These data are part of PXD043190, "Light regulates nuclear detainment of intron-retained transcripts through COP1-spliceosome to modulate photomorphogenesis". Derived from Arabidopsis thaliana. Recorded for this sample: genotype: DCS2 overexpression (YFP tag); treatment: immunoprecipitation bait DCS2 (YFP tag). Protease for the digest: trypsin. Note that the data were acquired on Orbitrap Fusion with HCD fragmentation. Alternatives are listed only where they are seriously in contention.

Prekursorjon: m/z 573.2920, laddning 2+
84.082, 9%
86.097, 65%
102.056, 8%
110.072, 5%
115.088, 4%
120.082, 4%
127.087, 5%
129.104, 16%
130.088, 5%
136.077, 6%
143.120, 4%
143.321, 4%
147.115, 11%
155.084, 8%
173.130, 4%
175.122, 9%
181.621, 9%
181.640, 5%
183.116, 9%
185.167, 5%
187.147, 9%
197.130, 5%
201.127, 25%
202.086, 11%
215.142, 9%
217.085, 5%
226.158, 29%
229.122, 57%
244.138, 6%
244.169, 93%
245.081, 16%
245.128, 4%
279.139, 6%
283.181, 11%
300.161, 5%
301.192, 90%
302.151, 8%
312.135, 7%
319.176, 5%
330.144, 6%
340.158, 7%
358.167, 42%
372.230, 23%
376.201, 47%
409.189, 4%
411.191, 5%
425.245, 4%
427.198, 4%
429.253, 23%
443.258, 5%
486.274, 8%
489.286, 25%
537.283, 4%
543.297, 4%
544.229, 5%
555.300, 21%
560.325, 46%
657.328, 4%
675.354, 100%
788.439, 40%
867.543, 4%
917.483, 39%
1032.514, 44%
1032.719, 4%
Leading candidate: IDEIDAIGGSR
Assignment confidence: 99%
Next best: none
Mods: none
Elemental formula: C47H80N14O19
Error: -2.6 ppm
Explained intensity: 55%
Backbone bonds with an ion: 9 of 10
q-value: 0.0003
Measured neutral mass: 1144.569 Da
Peptide ends: one end was not made by the enzyme
Order not fixed by the main ion series: G9-S10
Peak assignments: 86.097 Imm-L/I, 102.056 Imm-E, 175.122 y1, 201.127 a2, 202.086 internal-GGS, 217.085 internal-DE-CO, 229.122 b2, 245.081 internal-DE, 245.128 y2-NH3, 300.161 internal-IDA, 302.151 y3-NH3, 319.176 y3, 340.158 b3-H2O, 358.167 b3, 376.201 y4, 489.286 y5, 543.297 y6-NH3, 560.325 y6, 675.354 y7, 788.439 y8, 917.483 y9, 1032.514 y10